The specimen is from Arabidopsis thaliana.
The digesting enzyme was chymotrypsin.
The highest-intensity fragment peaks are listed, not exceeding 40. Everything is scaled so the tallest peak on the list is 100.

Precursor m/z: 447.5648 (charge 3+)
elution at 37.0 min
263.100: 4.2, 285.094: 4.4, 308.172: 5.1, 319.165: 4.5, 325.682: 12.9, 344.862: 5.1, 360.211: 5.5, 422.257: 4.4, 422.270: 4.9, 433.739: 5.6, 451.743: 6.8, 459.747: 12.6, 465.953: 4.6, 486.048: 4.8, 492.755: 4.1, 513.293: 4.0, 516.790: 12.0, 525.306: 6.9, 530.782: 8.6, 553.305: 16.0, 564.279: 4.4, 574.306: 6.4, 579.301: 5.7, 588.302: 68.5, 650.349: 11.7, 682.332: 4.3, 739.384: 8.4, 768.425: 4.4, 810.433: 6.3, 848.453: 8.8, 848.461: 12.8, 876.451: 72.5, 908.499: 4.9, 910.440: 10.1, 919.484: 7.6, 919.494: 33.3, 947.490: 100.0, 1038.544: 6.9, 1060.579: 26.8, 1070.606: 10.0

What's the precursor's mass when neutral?
Mass (neutral) 1339.673 Da, computed as (m/z − 1.00728) × 3.

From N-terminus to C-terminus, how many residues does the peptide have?
11 residues long.

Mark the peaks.
263.100 -> y2-H2O+; 325.682 -> b5++; 422.257 -> b3+; 513.293 -> int(KRMP); 525.306 -> a4+; 530.782 -> b9++; 553.305 -> b4+; 579.301 -> b10-H2O++; 588.302 -> b10++; 650.349 -> b5+; 848.453 -> a7+; 876.451 -> b7+; 919.494 -> a8+; 947.490 -> b8+; 1060.579 -> b9+

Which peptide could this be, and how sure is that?
HKRMPPEAIDF (99%)